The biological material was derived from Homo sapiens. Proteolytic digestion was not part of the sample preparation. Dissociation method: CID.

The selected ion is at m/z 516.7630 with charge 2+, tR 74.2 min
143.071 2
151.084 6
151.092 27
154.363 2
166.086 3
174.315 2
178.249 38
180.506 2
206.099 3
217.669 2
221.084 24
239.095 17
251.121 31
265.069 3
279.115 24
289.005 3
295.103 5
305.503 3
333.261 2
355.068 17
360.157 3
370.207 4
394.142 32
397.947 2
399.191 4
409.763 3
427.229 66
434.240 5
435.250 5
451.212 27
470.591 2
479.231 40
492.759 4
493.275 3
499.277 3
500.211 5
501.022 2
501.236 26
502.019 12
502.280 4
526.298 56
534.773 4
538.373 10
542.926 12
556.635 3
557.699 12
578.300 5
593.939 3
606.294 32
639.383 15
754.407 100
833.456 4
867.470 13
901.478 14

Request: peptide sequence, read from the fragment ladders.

At charge 2+, a precursor m/z of 516.7630 gives a neutral mass of 1031.511 Da.

y series, C-terminal residue first, counted from water plus a proton (19.018):
y? 370.207: +351.189 = a gap of unknown composition
y? 427.229: +57.022 = G
y? 526.298: +99.069 = V
y? 639.383: +113.085 = L/I
y? 754.407: +115.024 = D
y? 901.478: +147.071 = F
Taking the last y ion from MH+ leaves 131.04 = M

We read the b series from the N-terminus, starting from a proton (1.007):
b2 279.115: +278.108 = a gap that could be D + Y, or F + M
b3 394.142: +115.027 = D
b5 606.294: +212.152 = a gap that could be L/I + V

These singly charged ions give only part of the sequence: MFDLVG<gap 351.189>. I and L are not distinguished.

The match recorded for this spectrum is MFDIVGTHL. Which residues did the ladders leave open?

351.189: THL, 351.191 by calculation
Total: 1031.511 Da calculated, 1031.511 Da from the precursor.

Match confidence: near certain, 99%
Peak assignments:
m/z 251.12: a2
m/z 279.12: b2
m/z 370.21: y3
m/z 394.14: b3
m/z 427.23: y4
m/z 451.21: b8²⁺
m/z 526.30: y5
m/z 578.30: a5
m/z 606.29: b5
m/z 639.38: y6
m/z 754.41: y7
m/z 901.48: y8